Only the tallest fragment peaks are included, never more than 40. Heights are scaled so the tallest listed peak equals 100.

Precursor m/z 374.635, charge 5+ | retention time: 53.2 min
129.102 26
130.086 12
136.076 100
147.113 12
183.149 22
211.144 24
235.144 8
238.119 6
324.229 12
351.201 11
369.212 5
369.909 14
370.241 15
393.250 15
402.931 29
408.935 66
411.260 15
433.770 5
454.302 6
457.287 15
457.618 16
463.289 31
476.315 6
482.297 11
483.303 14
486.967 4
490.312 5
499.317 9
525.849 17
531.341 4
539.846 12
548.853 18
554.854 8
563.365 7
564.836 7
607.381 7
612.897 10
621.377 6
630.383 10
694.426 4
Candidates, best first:
1. PLLSAYVGRLSARPKLK, high
Share of listed intensity explained: 64% | Bonds covered: 7 of 16 | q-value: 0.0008 | Residues whose order the peaks leave open: P1-L2, G8-L16
Peak labels: y1+ at 147.11, y10++ at 563.37, y11++ at 612.90, y11+++ at 408.94, y12++ at 694.43, y12+++ at 463.29, y13+++ at 486.97, b2+ at 211.14, b3+ at 324.23, b4+ at 411.26, b5+ at 482.30, y1-H2O+ at 129.10, y1-NH3+ at 130.09, y9-H2O++ at 525.85, y10-NH3++ at 554.85, b4-H2O+ at 393.25, a2+ at 183.15, a5+ at 454.30, imm(Y) at 136.08

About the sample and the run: Species in the dataset: Escherichia coli and Homo sapiens. A549 cells infected with Salmonella enterica; MAPP proteasome-peptide isolation, proteasome pull-down and whole-cell extract; trypsin digestion for shotgun; label-free LC-MS/MS on Orbitrap Exploris 480. Sample details: strain: A549; material: cells. There was no protease digestion in this experiment. Instrument: Orbitrap Exploris 480; fragmentation: HCD.